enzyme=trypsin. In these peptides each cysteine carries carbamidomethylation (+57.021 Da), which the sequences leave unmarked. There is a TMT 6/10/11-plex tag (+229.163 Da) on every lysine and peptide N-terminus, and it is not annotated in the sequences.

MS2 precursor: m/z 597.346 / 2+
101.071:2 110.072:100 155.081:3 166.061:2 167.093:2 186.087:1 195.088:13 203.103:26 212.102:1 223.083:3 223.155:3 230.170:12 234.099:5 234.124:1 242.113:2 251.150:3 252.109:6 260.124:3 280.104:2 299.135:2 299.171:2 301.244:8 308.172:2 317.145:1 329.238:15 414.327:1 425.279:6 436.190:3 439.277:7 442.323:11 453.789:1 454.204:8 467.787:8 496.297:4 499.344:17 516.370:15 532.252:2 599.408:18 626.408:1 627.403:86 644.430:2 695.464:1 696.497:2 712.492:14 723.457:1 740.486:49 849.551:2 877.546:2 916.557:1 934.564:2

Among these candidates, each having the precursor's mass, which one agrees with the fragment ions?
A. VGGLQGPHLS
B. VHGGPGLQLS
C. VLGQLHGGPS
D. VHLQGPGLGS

Candidate C.

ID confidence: 0.99
Peak identities:
m/z 203.103: y(2)
m/z 260.124: y(3)
m/z 317.145: y(4)
m/z 454.204: y(5)
m/z 329.238: b(1)
m/z 442.323: b(2)
m/z 499.344: b(3)
m/z 627.403: b(4)
m/z 740.486: b(5)
m/z 877.546: b(6)
m/z 439.277: b(6)++
m/z 934.564: b(7)
m/z 467.787: b(7)++
m/z 496.297: b(8)++
m/z 242.113: y(3)-H2O
m/z 299.135: y(4)-H2O
m/z 436.190: y(5)-H2O
m/z 723.457: b(5)-NH3
m/z 916.557: b(7)-H2O
m/z 301.244: a(1)
m/z 414.327: a(2)
m/z 599.408: a(4)
m/z 712.492: a(5)
m/z 849.551: a(6)
m/z 155.081: GP internal
m/z 167.093: HG-CO internal
m/z 186.087: GQ internal
m/z 195.088: HG internal
m/z 212.102: GGP internal
m/z 223.155: LH-CO internal
m/z 251.150: LH internal
m/z 252.109: HGG internal
m/z 299.171: LGQ internal
m/z 308.172: LHG internal
m/z 101.071: Imm-Q
m/z 110.072: Imm-H
m/z 230.170: intact tag